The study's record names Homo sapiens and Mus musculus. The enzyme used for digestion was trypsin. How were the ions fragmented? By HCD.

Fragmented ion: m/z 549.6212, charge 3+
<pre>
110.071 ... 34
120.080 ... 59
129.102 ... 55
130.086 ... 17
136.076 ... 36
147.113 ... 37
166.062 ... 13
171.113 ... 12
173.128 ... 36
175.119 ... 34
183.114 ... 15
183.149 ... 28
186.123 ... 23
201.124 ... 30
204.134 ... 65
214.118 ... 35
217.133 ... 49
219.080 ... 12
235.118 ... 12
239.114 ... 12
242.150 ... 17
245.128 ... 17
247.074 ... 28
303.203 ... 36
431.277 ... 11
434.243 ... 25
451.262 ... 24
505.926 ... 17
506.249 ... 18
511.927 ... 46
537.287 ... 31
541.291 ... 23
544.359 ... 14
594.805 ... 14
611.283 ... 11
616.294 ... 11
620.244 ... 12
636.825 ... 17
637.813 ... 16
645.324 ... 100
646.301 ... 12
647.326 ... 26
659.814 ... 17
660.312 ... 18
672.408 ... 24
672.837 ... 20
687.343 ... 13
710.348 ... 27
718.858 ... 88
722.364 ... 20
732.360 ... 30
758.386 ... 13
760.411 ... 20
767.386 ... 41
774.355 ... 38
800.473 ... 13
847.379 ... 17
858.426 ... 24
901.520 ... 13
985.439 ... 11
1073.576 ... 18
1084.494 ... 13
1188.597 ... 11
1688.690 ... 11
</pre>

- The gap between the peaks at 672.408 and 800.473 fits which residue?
  Observed 128.065, residue mass 128.059, matched to glutamine (Q).

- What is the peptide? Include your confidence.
  LPFTDGDTQQLQRK
How sure: 99%

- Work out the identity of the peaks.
  y1 = 147.113, y3 = 431.277, y4 = 544.359, y5 = 672.408, y6 = 800.473, y7 = 901.520, y7++ = 451.262, y9 = 1073.576, y9++ = 537.287, y10 = 1188.597, y10++ = 594.805, y11++ = 645.324, y12++ = 718.858, y13++ = 767.386, y13+++ = 511.927, b8 = 847.379, y1-H2O = 129.102, y1-NH3 = 130.086, y12-NH3++ = 710.348, y13-H2O++ = 758.386, a2 = 183.149, immonium F = 120.080